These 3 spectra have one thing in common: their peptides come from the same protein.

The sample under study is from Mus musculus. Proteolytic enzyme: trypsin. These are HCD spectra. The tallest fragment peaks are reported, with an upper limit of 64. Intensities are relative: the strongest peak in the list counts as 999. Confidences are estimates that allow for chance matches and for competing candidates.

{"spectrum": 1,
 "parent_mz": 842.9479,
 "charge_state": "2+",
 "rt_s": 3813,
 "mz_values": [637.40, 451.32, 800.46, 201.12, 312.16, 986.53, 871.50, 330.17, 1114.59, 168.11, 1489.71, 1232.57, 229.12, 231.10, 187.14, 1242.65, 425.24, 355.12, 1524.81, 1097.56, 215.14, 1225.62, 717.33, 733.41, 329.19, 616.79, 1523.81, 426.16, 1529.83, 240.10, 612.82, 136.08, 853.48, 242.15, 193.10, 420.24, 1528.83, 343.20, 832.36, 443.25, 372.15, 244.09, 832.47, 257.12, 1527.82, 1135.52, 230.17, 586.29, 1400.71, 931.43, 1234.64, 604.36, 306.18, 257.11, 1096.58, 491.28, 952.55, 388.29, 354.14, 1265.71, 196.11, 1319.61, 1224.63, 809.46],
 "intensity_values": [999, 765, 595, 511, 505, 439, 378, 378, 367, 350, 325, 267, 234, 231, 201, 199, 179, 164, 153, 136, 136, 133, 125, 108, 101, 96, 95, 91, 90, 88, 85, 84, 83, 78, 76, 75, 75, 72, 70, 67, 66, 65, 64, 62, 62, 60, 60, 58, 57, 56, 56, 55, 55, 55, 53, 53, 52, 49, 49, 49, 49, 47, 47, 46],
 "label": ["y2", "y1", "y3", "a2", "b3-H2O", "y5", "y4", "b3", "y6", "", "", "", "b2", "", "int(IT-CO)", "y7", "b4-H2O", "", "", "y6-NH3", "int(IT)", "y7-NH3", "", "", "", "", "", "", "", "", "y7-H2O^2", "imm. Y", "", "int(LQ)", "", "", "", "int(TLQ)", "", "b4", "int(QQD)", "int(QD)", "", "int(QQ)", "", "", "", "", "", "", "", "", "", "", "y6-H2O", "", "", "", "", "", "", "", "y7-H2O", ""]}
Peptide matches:
- DITLQQDAYWK[TMTpro], probability 0.99

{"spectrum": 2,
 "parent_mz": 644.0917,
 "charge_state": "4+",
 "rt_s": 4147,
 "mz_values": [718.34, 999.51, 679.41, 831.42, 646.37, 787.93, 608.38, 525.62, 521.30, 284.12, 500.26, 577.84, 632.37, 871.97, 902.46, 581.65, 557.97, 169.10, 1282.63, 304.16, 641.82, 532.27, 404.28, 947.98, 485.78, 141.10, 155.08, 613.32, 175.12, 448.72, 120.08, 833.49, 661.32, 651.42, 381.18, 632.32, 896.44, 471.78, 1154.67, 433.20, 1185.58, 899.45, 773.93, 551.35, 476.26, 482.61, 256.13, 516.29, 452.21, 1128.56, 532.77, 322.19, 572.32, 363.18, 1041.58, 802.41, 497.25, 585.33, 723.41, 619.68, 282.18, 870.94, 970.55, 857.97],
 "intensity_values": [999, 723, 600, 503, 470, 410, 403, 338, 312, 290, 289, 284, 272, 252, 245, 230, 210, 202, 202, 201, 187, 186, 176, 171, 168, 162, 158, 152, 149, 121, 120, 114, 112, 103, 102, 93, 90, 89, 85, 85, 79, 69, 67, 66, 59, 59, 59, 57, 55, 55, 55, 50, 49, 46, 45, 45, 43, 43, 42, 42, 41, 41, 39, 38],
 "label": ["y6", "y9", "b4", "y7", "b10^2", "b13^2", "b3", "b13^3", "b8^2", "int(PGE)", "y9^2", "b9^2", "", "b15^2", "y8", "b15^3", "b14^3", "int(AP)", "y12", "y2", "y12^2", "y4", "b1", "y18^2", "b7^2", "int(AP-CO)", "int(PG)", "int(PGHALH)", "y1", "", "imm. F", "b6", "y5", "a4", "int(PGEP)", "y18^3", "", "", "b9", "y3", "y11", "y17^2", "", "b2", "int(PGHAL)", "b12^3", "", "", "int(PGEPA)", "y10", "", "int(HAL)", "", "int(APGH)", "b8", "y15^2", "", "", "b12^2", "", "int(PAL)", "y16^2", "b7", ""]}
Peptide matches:
- [TMTpro]-VFGAPGHALHPGEPALGEVEER, probability 0.99

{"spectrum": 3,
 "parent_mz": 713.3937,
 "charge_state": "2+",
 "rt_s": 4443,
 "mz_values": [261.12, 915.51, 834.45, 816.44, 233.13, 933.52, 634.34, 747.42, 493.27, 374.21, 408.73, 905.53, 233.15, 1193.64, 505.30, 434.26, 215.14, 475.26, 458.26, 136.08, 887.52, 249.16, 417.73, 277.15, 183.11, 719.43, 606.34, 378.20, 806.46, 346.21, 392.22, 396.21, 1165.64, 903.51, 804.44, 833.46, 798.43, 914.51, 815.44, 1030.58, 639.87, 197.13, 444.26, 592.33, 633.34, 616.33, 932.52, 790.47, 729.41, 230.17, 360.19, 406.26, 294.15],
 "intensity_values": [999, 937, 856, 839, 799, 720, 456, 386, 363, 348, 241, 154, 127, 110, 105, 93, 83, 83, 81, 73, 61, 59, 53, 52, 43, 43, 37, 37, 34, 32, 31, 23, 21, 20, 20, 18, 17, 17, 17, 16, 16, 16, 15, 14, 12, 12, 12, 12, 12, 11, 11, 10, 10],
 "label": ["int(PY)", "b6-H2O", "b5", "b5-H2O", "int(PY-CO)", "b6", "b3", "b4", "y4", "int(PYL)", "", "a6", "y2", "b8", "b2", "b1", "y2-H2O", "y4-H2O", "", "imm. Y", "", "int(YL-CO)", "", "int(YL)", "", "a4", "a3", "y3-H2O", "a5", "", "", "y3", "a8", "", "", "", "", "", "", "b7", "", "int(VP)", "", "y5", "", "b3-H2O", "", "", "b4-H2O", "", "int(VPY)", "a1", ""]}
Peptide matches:
- [TMTpro]-EAEISVPYLT, probability 0.99

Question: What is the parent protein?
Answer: Microtubule-associated protein 1A (Map1a, Q9QYR6).